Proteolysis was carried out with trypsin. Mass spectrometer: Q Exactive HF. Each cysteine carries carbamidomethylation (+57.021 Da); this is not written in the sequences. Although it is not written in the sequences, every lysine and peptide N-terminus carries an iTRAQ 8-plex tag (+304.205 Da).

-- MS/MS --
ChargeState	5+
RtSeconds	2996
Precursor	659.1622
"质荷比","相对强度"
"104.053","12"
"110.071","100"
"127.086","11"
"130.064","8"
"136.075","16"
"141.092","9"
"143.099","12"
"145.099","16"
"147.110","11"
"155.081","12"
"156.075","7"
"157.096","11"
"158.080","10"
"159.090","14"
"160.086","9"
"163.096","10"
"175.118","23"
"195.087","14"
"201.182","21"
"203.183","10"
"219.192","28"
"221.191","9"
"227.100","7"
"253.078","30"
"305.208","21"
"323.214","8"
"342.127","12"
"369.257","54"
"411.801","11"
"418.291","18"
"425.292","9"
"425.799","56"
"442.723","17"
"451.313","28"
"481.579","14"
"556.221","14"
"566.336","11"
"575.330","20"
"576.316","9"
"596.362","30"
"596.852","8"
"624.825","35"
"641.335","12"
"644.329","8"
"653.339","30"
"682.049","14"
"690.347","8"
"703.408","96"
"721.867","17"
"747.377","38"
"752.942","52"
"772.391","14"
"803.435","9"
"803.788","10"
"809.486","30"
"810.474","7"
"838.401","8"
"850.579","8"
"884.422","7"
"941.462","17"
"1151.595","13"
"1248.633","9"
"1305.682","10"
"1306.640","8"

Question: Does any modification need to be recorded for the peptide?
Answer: No, nothing to report.

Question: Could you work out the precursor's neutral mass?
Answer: 3290.775 Da = 5 × (m/z − 1.00728).

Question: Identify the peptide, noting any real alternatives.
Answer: KIPEDVDVLMTHGPPLGHGDLTWR
ID confidence: 0.99

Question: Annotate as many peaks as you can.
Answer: {"104.053": "Imm-M", "110.071": "Imm-H", "127.086": "internal-GP-CO", "155.081": "internal-GP", "159.090": "Imm-W", "175.118": "y(1)", "195.087": "internal-HG", "227.100": "internal-PE", "342.127": "internal-PED", "369.257": "b(1)++", "425.799": "b(2)++", "442.723": "y(7)++", "481.579": "y(13)+++", "556.221": "internal-PEDVD", "575.330": "y(4)", "596.362": "b(5)++", "624.825": "y(11)++", "644.329": "y(12)-H2O++", "653.339": "y(12)++", "682.049": "b(13)+++", "690.347": "y(5)", "703.408": "b(7)++", "721.867": "y(13)++", "747.377": "y(6)", "752.942": "b(8)++", "772.391": "y(14)++", "809.486": "b(9)++", "884.422": "y(7)", "941.462": "y(8)", "1151.595": "y(10)", "1248.633": "y(11)", "1305.682": "y(12)"}

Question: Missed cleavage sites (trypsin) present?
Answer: After K1; 1 in total.

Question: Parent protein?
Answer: Putative metallophosphoesterase MPPED2-like isoform X2 (C7M84_025571, A0A423TXU7), residues 168 to 191.